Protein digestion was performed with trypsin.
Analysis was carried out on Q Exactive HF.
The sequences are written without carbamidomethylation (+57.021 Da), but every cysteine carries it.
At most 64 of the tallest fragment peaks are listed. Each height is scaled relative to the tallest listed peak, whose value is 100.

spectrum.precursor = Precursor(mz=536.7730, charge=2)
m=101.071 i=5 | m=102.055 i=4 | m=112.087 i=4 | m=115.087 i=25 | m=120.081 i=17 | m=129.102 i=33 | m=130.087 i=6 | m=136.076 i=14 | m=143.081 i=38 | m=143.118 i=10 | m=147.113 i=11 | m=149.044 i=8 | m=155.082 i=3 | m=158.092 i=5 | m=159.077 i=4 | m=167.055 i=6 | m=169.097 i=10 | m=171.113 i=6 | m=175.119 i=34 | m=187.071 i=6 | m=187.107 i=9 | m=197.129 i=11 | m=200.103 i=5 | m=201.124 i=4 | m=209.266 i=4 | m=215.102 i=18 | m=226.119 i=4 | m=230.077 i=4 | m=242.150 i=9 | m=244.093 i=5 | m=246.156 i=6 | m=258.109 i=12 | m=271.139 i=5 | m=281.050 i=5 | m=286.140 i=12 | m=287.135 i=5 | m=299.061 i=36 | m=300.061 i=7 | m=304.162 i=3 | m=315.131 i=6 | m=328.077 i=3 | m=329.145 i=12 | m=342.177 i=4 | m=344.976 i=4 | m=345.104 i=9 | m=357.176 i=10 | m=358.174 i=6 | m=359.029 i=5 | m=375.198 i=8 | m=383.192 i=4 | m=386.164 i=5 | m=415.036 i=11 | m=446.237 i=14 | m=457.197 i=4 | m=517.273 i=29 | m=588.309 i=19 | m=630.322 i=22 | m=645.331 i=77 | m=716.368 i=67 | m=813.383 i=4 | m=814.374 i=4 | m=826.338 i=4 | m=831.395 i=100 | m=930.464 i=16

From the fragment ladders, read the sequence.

Converting the precursor at m/z 536.7730 (2+) to neutral mass gives 1071.531 Da.

The y ladder begins at 19.018 (water plus a proton) and is read from the C-terminus:
y1 175.119: +156.101 = R
y2 304.162: +129.043 = E
y3 375.198: +71.036 = A
y4 446.237: +71.039 = A
y5 517.273: +71.036 = A
y6 588.309: +71.036 = A
y7 645.331: +57.022 = G
y8 716.368: +71.037 = A
y9 831.395: +115.027 = D
y10 930.464: +99.069 = V
Last y ion to whole peptide (MH+): 142.07 = tentatively A + A

b ladder, starting at 1.007 for a proton, read from the N-terminus:
b2 143.081: +142.074 = tentatively A + A
b3 242.150: +99.069 = V
b4 357.176: +115.026 = D

That gives [142.074 Da]VDAGAAAAER; these steps do not settle the rest.

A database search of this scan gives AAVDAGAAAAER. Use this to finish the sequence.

AA weighs 142.074, for the gap of 142.074.
The whole peptide comes to 1071.531 Da, against 1071.531 measured.

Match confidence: firm
Fragment assignments: 831.40 [y9]; 645.33 [y7]; 716.37 [y8]; 143.08 [b2]; 175.12 [y1]; 517.27 [y5]; 115.09 [a2]; 588.31 [y6]; 215.10 [int VD]; 930.46 [y10]; 446.24 [y4]; 286.14 [int AVD]; 357.18 [b4]; 143.12 [int AV-CO]; 242.15 [b3]; 187.11 [int VD-CO]; 375.20 [y3]; 315.13 [int DAGA]; 187.07 [int DA]; 171.11 [int AV]; 358.17 [y3-NH3]; 158.09 [y1-NH3]; 271.14 [int AGAA]; 287.14 [y2-NH3]; 244.09 [int DAG]; 200.10 [int AGA]; 813.38 [y9-H2O]; 159.08 [int DA-CO]; 102.06 [immonium E]; 814.37 [y9-NH3]; 112.09 [immonium R-NH3]; 304.16 [y2]